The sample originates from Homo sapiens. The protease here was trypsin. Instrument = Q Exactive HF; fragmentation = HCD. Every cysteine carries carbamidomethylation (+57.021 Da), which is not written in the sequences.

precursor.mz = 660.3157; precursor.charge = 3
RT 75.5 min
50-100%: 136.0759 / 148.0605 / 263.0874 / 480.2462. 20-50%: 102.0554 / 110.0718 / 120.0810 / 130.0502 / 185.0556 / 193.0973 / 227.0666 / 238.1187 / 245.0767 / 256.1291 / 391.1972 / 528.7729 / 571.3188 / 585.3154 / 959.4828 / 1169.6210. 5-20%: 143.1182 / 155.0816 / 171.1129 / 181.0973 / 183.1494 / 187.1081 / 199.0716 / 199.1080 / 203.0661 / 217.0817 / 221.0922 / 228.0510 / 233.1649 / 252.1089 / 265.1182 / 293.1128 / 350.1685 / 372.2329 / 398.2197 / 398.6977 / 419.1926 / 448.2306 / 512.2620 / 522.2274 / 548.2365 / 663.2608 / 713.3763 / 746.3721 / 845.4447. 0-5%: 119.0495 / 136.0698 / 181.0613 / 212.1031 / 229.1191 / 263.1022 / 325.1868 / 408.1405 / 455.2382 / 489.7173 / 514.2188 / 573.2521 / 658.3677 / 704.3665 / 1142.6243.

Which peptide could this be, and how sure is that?
LFHNPHVNPLPTGYEDE (very high)

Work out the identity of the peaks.
imm(Y) = 136.08 | y1 = 148.06 | y2 = 263.09 | b8²⁺ = 480.25 | imm(E) = 102.06 | b9²⁺ = 528.77 | y2-H2O = 245.08 | imm(H) = 110.07 | y1-H2O = 130.05 | PTG-H2O internal = 238.12 | PTG internal = 256.13 | b10 = 1169.62 | imm(F) = 120.08 | b10²⁺ = 585.32 | GY-CO internal = 193.10 | b8 = 959.48 | PT internal = 199.11 | b3 = 398.22 | b7 = 845.44 | GY internal = 221.09 | b4 = 512.26 | PTGYE internal = 548.24 | PTGY internal = 419.19 | a2 = 233.16 | PTGYED internal = 663.26 | PT-H2O internal = 181.10 | NPHV internal = 448.23 | HN internal = 252.11 | YE-CO internal = 265.12 | PT-CO internal = 171.11 | b6 = 746.37 | YE internal = 293.11 | NPL internal = 325.19 | PHVNPL internal = 658.37 | YED internal = 408.14 | b13-NH3²⁺ = 704.37 | NP internal = 212.10